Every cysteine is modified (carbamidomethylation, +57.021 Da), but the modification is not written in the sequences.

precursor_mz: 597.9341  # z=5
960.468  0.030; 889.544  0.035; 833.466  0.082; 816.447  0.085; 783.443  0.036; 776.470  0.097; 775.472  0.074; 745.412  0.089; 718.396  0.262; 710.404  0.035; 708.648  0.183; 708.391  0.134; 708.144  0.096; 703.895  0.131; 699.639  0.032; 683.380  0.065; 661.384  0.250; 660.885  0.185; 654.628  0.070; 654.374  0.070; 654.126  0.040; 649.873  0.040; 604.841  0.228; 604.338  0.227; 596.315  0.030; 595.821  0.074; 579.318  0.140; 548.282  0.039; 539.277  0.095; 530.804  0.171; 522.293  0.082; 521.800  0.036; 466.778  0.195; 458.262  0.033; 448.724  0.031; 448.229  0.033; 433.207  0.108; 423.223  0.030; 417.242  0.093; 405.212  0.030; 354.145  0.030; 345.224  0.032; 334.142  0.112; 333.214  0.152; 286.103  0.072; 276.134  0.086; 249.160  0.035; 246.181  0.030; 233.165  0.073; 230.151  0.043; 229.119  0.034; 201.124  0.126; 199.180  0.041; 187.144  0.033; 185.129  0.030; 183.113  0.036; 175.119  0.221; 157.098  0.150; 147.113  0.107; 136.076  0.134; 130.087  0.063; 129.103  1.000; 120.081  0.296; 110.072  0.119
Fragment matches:
* 110.072 = immonium H
* 120.081 = immonium F
* 129.103 = a2
* 157.098 = b2
* 175.119 = y1
* 183.113 = int. VT-H2O
* 201.124 = int. VT
* 229.119 = int. DL
* 230.151 = a3
* 276.134 = int. FQ
* 345.224 = y3
* 417.242 = y7^2
* 448.229 = b8^2
* 458.262 = y8-NH3^2
* 466.778 = y8^2
* 522.293 = y9-NH3^2
* 530.804 = y9^2
* 539.277 = b10-H2O^2
* 548.282 = b10^2
* 595.821 = b11-H2O^2
* 596.315 = b11-NH3^2
* 604.338 = y10^2
* 604.841 = y10^2+i
* 660.885 = y11^2
* 661.384 = y11^2+i
* 718.396 = y12^2
* 745.412 = y6-NH3
* 816.447 = y7-NH3
* 833.466 = y7
Proposed sequence: GVTDHTQRLSIITKDLFQVAFNRVAR, probable
Molecular formula: C132H217N41O38 | Theoretical neutral mass: 2984.6308 Da | Protein's organism: Homo sapiens | Stretches of unproven order: G1-V2, T3-R8, L9-S10, I11-K14, A20-R23, V24-A25

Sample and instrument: Origin (species): Homo sapiens. Enzymatic digestion was performed using trypsin. Peptide fragmentation: HCD.